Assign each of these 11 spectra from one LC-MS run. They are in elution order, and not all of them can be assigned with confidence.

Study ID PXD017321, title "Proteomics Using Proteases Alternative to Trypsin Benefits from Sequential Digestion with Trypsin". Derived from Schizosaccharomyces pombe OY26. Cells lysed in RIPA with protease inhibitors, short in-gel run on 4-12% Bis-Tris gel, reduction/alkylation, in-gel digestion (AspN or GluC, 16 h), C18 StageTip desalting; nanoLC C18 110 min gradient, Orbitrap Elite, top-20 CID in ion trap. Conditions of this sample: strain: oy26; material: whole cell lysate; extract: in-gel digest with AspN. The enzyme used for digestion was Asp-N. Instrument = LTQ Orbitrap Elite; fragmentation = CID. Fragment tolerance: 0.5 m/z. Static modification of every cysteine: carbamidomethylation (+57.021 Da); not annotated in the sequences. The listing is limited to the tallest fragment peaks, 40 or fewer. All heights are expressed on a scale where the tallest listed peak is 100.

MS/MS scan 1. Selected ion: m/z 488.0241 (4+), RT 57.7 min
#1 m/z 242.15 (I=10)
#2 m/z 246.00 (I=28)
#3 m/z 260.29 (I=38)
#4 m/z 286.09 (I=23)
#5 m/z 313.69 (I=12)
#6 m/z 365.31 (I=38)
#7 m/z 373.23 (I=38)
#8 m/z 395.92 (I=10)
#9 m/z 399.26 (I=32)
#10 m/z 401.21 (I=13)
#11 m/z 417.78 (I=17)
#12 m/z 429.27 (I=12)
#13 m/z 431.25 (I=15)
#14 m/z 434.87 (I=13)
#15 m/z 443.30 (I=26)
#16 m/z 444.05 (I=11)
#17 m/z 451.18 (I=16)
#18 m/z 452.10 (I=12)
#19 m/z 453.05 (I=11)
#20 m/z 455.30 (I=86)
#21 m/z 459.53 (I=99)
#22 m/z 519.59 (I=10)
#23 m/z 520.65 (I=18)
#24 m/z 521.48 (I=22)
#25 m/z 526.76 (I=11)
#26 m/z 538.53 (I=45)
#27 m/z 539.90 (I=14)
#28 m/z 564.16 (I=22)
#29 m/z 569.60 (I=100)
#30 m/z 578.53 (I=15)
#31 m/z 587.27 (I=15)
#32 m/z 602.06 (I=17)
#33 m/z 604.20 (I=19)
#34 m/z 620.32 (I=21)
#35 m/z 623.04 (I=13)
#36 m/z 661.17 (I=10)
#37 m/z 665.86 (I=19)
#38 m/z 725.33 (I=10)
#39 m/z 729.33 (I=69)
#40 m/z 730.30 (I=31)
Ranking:
1) DKKEQNMLKYLRQVR	secure, 99%
Calculated monoisotopic mass: 1948.0676 Da
Fragment matches: 417.78 [y6(2+)]; 538.53 [y8(2+)]; 604.20 [y9(2+)]; 661.17 [y10(2+)]; 569.60 [y13(3+)]; 725.33 [b6-H2O or y11(2+)]

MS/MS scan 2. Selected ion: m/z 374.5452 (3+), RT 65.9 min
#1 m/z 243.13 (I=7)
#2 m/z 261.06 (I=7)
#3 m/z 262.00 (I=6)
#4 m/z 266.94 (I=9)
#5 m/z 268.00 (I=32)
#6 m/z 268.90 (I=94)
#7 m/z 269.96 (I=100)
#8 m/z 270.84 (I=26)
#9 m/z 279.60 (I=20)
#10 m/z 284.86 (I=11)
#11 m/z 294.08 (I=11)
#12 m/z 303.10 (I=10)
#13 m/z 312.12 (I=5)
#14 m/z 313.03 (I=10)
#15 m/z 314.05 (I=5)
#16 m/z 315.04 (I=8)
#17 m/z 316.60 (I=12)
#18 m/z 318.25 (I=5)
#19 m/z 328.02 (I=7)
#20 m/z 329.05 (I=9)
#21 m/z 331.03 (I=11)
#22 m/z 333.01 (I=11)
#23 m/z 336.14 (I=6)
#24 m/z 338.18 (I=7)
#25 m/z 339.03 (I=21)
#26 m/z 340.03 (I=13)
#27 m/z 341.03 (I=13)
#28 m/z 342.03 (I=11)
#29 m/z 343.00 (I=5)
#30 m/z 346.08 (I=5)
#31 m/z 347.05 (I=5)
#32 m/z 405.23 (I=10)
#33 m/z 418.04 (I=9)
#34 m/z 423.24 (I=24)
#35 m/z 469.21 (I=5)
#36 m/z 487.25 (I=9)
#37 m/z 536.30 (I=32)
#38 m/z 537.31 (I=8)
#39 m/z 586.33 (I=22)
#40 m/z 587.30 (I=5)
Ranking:
1) DGKVSVLEFK	probable, 90%
Calculated monoisotopic mass: 1120.6128 Da
Fragment matches: 423.24 [y3]; 536.30 [y4]; 268.90 [y4(2+)]; 318.25 [y5(2+)]; 487.25 [b5]; 586.33 [b6]; 405.23 [y3-H2O]; 469.21 [b5-H2O]; 294.08 [y2 or b6(2+)]; 537.31 [y4+i]; 587.30 [b6+i]

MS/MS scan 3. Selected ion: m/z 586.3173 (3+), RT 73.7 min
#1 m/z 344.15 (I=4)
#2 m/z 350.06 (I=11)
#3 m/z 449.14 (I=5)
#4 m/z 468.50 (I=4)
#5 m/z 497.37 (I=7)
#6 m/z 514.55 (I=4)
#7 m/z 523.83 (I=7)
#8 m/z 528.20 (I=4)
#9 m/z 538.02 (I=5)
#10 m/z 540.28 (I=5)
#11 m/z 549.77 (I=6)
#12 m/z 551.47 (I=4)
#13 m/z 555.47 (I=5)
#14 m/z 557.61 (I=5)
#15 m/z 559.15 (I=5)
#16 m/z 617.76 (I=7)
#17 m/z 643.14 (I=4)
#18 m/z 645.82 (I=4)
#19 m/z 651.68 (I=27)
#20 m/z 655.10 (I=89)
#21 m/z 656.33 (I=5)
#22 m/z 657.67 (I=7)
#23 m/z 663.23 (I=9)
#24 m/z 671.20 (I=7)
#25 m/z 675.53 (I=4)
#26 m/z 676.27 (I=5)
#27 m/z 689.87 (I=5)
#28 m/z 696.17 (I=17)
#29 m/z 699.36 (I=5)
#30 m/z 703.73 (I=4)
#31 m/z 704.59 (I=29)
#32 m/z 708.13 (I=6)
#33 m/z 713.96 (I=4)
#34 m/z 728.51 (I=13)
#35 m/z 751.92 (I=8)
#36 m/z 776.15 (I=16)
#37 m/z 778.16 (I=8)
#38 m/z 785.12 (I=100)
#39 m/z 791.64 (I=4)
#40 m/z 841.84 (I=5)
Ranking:
1) DSM[Oxidation]VPIGRGQRELIIG	probable, 90%
Calculated monoisotopic mass: 1755.9302 Da
Fragment matches: 655.10 [y12(2+)]; 704.59 [y13(2+)]; 778.16 [y14(2+)]; 350.06 [b3]; 449.14 [b4]; 728.51 [b13(2+)]; 785.12 [b14(2+)]; 528.20 [b5-H2O]; 776.15 [b14-H2O(2+)]; 663.23 [b12-H2O(2+) or b12-NH3(2+)]

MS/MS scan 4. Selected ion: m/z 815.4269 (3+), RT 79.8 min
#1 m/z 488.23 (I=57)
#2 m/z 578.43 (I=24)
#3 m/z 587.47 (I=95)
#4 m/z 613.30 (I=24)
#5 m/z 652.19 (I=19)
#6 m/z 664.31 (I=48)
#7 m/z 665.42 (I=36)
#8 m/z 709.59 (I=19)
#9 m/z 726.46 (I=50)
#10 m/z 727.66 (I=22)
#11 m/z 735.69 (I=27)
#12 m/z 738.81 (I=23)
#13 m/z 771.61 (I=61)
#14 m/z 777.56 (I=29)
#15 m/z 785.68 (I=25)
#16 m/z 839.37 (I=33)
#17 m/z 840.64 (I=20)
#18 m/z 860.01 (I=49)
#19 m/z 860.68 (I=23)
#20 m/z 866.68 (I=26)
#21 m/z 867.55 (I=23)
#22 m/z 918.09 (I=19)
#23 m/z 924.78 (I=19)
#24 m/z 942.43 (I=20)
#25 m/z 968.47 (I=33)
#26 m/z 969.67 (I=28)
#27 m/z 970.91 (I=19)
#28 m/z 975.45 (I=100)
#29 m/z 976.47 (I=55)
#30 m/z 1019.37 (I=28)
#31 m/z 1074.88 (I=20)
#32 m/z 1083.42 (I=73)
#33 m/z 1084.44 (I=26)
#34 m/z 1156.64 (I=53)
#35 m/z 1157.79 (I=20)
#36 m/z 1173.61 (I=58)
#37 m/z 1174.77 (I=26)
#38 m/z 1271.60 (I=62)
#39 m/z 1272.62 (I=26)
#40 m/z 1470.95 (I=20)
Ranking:
1) DKQQLLLESSEPTPTIKQQFN	secure, 99%
Calculated monoisotopic mass: 2443.2595 Da
Fragment matches: 664.31 [y5]; 975.45 [y8]; 488.23 [y8(2+)]; 1173.61 [y10]; 587.47 [y10(2+)]; 652.19 [y11(2+)]; 738.81 [y13(2+)]; 860.01 [y15(2+)]; 613.30 [b5]; 726.46 [b6]; 839.37 [b7]; 968.47 [b8]; 1271.60 [b11]; 735.69 [b13(2+)]; 1019.37 [b18(2+)]; 1083.42 [b19(2+)]; 1156.64 [b20(2+)]; 771.61 [b20(3+)]; 578.43 [y10-H2O(2+)]; 727.66 [b6+i]; 976.47 [y8+i]; 1174.77 [y10+i]; 1272.62 [b11+i]

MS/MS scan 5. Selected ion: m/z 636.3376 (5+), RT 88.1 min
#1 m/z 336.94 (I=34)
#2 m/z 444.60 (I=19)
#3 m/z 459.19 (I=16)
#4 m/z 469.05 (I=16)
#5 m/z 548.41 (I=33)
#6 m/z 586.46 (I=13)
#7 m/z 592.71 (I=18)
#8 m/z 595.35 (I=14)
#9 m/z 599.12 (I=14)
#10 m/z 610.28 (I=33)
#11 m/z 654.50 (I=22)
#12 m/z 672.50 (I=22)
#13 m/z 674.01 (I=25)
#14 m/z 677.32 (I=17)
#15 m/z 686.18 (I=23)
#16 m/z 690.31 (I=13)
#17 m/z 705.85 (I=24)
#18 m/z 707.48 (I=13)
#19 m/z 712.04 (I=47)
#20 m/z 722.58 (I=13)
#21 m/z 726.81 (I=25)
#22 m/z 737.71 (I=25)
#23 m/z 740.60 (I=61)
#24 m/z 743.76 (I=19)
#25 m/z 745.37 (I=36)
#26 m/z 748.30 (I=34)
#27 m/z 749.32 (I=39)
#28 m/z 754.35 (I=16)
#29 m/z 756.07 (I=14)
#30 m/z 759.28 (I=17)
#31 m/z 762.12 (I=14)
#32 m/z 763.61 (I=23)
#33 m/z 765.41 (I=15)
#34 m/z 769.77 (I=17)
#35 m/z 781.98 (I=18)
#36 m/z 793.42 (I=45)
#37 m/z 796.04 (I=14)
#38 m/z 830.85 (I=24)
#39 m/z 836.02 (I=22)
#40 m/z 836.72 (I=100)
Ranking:
1) DSNTIREVLLFPHMKPEVQAAEPTVVKE	uncertain, 60%
Fragment matches: 672.50 [y6]; 336.94 [y6(2+)]; 762.12 [b13(2+)]; 793.42 [b21(3+)]

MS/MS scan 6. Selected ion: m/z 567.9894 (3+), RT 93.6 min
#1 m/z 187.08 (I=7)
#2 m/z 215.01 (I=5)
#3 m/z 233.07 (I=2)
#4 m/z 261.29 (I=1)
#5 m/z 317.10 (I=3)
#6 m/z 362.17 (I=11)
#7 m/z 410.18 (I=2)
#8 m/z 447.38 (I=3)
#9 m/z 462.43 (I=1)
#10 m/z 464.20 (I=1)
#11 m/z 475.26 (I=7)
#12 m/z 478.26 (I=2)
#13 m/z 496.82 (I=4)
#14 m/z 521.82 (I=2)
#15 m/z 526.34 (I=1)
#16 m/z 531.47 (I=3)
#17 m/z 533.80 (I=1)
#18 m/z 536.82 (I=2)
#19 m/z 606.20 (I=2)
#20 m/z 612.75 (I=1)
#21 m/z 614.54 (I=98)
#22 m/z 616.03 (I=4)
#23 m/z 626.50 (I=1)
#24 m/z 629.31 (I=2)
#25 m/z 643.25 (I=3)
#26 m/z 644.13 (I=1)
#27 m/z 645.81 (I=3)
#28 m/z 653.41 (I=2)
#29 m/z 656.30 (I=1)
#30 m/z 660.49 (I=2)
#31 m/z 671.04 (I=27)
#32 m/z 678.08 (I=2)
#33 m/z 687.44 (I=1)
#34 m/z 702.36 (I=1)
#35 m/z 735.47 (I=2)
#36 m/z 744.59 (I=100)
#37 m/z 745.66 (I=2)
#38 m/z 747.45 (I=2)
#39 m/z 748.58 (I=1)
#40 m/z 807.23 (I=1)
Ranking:
1) DVFLPNRISELKLSA	secure, 99%
Calculated monoisotopic mass: 1700.9461 Da
Fragment matches: 531.47 [y5]; 747.45 [y7]; 614.54 [y11(2+)]; 671.04 [y12(2+)]; 744.59 [y13(2+)]; 496.82 [y13(3+)]; 215.01 [b2]; 362.17 [b3]; 475.26 [b4]; 521.82 [b9(2+)]; 187.08 [a2]

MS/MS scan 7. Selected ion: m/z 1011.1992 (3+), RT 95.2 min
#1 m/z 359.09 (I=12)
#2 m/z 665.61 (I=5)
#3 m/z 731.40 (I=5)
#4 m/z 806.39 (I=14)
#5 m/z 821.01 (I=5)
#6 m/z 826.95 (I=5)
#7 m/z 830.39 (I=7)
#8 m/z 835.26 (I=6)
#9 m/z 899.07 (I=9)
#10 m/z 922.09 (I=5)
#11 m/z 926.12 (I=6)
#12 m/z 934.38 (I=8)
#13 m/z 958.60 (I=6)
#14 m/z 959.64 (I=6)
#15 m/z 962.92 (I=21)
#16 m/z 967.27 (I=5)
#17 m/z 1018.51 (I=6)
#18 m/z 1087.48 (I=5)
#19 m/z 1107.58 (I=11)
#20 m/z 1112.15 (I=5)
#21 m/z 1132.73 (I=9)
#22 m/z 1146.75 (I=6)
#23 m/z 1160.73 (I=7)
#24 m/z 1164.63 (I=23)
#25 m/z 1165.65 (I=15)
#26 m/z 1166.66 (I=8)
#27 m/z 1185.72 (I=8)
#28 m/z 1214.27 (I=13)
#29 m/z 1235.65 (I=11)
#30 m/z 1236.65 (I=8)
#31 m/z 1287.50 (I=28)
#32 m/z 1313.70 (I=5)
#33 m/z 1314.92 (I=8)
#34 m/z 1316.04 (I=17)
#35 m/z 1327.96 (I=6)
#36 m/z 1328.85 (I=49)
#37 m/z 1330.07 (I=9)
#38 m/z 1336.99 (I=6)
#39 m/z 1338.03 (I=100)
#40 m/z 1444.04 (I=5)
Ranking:
1) DISTTGRVKELLGQGIQAPKFGQFTPDQ	probable, 90%
Calculated monoisotopic mass: 3030.5774 Da
Fragment matches: 359.09 [y3]; 1164.63 [y10]; 1235.65 [y11]; 731.40 [b7]; 830.39 [b8]; 958.60 [b9]; 1087.48 [b10]; 1313.70 [b12]; 835.26 [b16(2+)]; 899.07 [b17(2+)]; 934.38 [b18(2+)]; 962.92 [b27(3+)]; 1165.65 [y10+i]; 1236.65 [y11+i]

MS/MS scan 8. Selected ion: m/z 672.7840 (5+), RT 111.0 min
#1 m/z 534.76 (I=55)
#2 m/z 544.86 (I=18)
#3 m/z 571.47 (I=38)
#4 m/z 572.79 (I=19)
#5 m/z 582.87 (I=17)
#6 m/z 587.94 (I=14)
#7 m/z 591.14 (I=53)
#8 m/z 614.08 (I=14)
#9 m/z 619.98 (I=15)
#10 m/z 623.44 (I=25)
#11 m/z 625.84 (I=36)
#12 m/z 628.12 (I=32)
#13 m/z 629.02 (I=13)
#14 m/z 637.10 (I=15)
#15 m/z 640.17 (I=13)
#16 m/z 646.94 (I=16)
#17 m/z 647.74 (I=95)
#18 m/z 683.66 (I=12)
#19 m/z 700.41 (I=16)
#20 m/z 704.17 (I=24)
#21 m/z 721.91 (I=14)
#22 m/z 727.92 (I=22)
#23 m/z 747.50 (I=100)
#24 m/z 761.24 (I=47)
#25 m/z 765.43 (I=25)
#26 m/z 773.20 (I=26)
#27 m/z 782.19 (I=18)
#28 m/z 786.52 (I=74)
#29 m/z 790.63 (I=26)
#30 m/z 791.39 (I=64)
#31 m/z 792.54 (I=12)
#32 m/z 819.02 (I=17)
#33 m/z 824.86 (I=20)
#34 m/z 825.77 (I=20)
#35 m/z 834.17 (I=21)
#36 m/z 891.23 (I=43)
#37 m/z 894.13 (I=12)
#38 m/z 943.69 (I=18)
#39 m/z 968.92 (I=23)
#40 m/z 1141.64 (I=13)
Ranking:
1) MKGLGLSTRTFNWSSLSSILLPRIPLATTKA	uncertain, 60%
Fragment matches: 591.14 [y11(2+)]; 647.74 [y12(2+)]; 704.17 [y13(2+)]; 791.39 [y15(2+)]; 891.23 [y17(2+)]; 790.63 [b14(2+)]; 834.17 [b15(2+)]; 765.43 [b21(3+)]

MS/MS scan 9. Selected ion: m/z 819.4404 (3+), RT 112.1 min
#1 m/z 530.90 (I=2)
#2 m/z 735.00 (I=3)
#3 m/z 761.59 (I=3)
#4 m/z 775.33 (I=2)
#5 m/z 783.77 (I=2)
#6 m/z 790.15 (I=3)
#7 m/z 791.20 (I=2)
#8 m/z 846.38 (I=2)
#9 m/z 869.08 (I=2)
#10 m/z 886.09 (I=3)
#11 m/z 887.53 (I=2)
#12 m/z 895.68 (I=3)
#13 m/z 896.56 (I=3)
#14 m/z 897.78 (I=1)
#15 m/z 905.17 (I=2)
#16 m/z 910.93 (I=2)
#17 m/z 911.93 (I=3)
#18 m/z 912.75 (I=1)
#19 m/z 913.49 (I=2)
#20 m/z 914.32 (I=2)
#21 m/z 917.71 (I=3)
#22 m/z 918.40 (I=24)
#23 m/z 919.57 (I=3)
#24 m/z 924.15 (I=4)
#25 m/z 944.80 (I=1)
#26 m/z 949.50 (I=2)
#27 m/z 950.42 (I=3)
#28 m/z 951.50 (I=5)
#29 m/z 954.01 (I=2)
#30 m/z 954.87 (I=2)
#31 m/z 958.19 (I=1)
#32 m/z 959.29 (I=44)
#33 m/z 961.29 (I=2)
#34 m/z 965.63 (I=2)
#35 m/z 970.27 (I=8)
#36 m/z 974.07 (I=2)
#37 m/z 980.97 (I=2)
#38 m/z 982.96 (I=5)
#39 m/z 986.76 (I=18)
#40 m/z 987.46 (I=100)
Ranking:
1) DERKTIPGMLAALTLELLDKND	uncertain, 60%
Fragment matches: 959.29 [y8]; 918.40 [b17-H2O(2+) or b17-NH3(2+)]

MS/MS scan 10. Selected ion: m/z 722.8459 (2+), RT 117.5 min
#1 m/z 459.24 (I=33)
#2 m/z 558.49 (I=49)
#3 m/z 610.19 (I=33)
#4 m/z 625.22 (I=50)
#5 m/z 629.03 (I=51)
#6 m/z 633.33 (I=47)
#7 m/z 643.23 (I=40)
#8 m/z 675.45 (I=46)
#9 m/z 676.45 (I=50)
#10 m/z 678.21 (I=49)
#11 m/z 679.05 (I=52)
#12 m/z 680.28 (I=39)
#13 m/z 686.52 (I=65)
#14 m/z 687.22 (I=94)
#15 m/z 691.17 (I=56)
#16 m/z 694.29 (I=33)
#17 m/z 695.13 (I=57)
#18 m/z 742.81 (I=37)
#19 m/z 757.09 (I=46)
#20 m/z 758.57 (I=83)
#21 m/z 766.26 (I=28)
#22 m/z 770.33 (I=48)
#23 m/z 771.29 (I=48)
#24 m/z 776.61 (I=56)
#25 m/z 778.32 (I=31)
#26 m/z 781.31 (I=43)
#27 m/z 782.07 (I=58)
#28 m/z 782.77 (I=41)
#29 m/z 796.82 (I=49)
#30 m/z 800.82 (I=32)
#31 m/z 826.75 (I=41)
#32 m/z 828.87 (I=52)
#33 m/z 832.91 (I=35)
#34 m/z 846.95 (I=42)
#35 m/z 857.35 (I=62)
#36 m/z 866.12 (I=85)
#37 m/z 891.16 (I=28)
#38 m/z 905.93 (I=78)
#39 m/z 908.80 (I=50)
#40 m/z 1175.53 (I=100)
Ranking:
1) DDVEVEEVFLPPG	probable, 90%
Calculated monoisotopic mass: 1443.6769 Da
Fragment matches: 758.57 [y7]; 459.24 [b4]; 687.22 [b6]; 1175.53 [b10]

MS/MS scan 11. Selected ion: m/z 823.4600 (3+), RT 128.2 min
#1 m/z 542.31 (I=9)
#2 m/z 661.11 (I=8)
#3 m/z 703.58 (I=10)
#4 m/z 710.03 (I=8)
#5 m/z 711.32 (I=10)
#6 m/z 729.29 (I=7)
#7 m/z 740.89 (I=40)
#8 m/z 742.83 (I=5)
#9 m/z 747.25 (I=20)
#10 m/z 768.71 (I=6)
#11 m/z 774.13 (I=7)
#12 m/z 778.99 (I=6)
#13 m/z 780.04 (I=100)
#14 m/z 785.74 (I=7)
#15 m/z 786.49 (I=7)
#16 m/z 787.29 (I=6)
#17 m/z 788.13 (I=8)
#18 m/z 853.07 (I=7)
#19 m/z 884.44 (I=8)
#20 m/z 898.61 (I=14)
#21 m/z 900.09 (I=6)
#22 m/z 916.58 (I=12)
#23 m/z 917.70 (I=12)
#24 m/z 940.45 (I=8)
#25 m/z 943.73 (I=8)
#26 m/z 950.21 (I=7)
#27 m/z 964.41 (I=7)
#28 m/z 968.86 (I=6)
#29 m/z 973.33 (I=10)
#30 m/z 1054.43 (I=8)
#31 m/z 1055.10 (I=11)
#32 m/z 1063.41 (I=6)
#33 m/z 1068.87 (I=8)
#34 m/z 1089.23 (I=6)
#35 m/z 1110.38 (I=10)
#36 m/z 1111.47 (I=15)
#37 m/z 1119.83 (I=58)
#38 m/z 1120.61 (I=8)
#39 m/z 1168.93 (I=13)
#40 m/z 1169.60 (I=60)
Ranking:
1) DNPLTAVYVAEQVGIVEKPTLVL	probable, 90%
Calculated monoisotopic mass: 2467.3574 Da
Fragment matches: 542.31 [y5]; 898.61 [y8]; 1068.87 [y10]; 711.32 [b7]; 973.33 [b9]; 729.29 [b14(2+)]; 900.09 [b17(2+)]; 1119.83 [b21(2+)]; 1169.60 [b22(2+)]